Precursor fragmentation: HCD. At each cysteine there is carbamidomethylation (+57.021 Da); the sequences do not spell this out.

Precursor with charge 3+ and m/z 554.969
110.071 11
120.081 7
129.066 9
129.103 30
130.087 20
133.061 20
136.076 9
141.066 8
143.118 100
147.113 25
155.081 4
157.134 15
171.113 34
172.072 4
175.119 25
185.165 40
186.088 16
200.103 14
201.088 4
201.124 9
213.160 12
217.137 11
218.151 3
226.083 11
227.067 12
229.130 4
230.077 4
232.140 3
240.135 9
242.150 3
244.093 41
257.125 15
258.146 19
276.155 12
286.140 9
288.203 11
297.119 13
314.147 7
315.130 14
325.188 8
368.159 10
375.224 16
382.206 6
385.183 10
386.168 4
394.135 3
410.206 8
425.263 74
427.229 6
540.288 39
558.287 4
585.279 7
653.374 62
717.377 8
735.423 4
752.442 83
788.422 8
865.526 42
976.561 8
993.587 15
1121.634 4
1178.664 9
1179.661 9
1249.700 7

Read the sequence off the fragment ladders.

The uncharged mass of the precursor at m/z 554.969 (3+) is 1661.885 Da.

y ladder, starting at 19.018 for water plus a proton, read from the C-terminus:
y1 175.119: +156.101 = R
y2 288.203: +113.084 = L/I
y3 425.263: +137.060 = H
y4 540.288: +115.025 = D
y5 653.374: +113.086 = L/I
y6 752.442: +99.068 = V
y7 865.526: +113.084 = L/I
y8 993.587: +128.061 = Q
y 1121.634: +128.047 = a gap that may be Q, or A + G (this step gives no order)
y 1178.664: +57.030 = G
y 1249.700: +71.036 = A
Between the last y ion and the whole peptide (MH+): 413.19 = an unresolved gap

Starting from a proton (1.007), the b series reads from the N-terminus:
b2 171.113: +170.106 = a gap that may be A + V, or G + L/I (this step gives no order)
b3 286.140: +115.027 = D

Between the cleavages of b 286.140 and y 1249.700, by the precursor mass: 128.06 = Q

The steps fix {170.106}DQAG{128.047}QLVLDHLR, where a mass stands for residues that they leave open. Each L may be isoleucine.

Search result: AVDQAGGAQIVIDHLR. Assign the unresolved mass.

Gap 170.106 -> AV (170.106)
Gap 128.047 -> GA (128.059)
The peptide's calculated mass is 1661.885 Da.

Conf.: very high, 99%
Annotation:
* 110.071 = Imm-H
* 129.066 = internal AG
* 143.118 = a_2
* 171.113 = b_2
* 175.119 = y_1
* 185.165 = internal IV-28
* 186.088 = internal AGG
* 200.103 = internal QA
* 213.160 = internal IV
* 242.150 = internal QI
* 244.093 = internal DQ
* 257.125 = internal QAG
* 258.146 = a_3
* 286.140 = b_3
* 288.203 = y_2
* 314.147 = internal QAGG
* 315.130 = internal DQA
* 425.263 = y_3
* 540.288 = y_4
* 653.374 = y_5
* 735.423 = y_6-17
* 752.442 = y_6
* 865.526 = y_7
* 976.561 = y_8-17
* 993.587 = y_8
* 1121.634 = y_10
* 1178.664 = y_11
* 1179.661 = y_11 isotope
* 1249.700 = y_12